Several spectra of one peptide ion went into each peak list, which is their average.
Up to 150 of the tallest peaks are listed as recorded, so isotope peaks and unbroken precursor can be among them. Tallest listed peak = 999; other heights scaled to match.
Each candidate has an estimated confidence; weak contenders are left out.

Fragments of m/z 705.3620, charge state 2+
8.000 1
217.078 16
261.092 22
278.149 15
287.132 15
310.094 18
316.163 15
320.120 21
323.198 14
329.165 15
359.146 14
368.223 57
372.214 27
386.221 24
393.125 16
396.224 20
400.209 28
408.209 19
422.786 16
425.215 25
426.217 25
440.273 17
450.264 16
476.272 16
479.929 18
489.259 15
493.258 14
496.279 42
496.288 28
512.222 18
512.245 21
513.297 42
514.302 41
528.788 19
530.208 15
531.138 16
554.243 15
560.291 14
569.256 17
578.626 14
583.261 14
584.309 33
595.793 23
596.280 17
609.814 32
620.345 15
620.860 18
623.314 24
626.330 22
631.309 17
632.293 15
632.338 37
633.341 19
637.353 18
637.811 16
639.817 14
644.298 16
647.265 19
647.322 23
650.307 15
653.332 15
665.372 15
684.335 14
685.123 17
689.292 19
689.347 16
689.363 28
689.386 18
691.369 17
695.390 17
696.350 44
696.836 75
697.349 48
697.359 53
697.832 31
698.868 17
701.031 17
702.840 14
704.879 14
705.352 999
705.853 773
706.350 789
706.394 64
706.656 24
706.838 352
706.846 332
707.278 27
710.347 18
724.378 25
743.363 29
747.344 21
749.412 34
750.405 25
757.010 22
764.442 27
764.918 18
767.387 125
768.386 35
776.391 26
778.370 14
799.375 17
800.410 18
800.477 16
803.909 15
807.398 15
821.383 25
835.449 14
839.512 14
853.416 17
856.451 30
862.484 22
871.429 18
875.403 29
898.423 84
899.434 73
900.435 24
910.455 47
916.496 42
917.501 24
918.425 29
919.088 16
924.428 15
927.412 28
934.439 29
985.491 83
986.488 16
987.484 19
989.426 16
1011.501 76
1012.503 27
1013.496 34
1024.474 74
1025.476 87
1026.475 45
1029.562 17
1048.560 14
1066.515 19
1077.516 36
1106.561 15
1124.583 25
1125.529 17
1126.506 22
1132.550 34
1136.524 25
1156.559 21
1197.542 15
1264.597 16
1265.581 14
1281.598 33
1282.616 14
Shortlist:
1. KGVTPEMLEFMK: 99%
Modified residues: none | Matched intensity: 50% | Residues whose order the peaks leave open: G2-V3, E6-M7
Fragment ions: 705.352 p(2+); 706.350 p(2+) iso2; 705.853 p(2+) iso1; 1025.476 y8 iso1; 985.491 b9; 696.836 p-NH3(2+); 1024.474 y8; 368.223 b4-H2O; 697.349 p-NH3(2+) iso1; 1026.475 y8 iso2; 696.350 p-H2O(2+); 1132.550 b10; 1281.598 y11; 856.451 b8; 743.363 b7; 927.412 y7; 425.215 y3; 623.314 b11-H2O(2+); 386.221 b4; 987.484 b9 iso2; 1125.529 y9; 986.488 b9 iso1; 1264.597 y11-NH3; 554.243 y4; 632.293 b11(2+); 650.307 y5-NH3; 278.149 y2; 1265.581 y11-NH3 iso1; 493.258 b9(2+); 1282.616 y11 iso1

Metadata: The sample was obtained from Zea mays. Precursors were fragmented using CID.